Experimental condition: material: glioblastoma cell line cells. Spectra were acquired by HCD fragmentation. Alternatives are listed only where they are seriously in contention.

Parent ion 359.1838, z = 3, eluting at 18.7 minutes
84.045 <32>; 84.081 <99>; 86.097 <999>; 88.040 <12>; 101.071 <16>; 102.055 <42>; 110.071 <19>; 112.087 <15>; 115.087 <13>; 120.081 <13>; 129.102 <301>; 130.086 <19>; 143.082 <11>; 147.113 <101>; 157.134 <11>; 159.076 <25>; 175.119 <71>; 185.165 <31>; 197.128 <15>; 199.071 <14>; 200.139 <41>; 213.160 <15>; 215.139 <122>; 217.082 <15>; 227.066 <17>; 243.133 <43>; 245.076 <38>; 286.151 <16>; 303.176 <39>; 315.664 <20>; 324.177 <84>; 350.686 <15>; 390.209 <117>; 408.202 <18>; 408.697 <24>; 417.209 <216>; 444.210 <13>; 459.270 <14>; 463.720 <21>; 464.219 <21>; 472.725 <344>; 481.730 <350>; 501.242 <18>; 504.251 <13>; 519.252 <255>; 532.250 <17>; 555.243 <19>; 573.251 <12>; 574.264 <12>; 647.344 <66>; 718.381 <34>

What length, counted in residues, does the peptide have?
Number of residues: 9.

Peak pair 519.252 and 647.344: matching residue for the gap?
Observed difference: 128.092. Matching residue: lysine (K). Residue mass: 128.095.

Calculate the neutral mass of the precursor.
Multiplying (m/z − 1.00728) by 3 gives a neutral mass of 1074.530 Da.

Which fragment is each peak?
175.12 y1
303.18 y2
390.21 y3
519.25 y4
647.34 y5
324.18 y5 2+
718.38 y6
417.21 y7 2+
481.73 y8 2+
243.13 b2
286.15 y2-NH3
501.24 y4-H2O
315.66 y5-NH3 2+
350.69 y6-H2O 2+
408.20 y7-H2O 2+
408.70 y7-NH3 2+
472.73 y8-H2O 2+
215.14 a2
199.07 int. ES-H2O
200.14 int. AK
217.08 int. ES
227.07 int. ED-H2O
245.08 int. ED
444.21 int. EDAK
84.05 imm E-H2O
84.08 imm K-NH3
86.10 imm L/I
88.04 imm D
101.07 imm Q
102.06 imm E
112.09 imm R-NH3

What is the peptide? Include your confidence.
IEDAKESQR - very high, 99%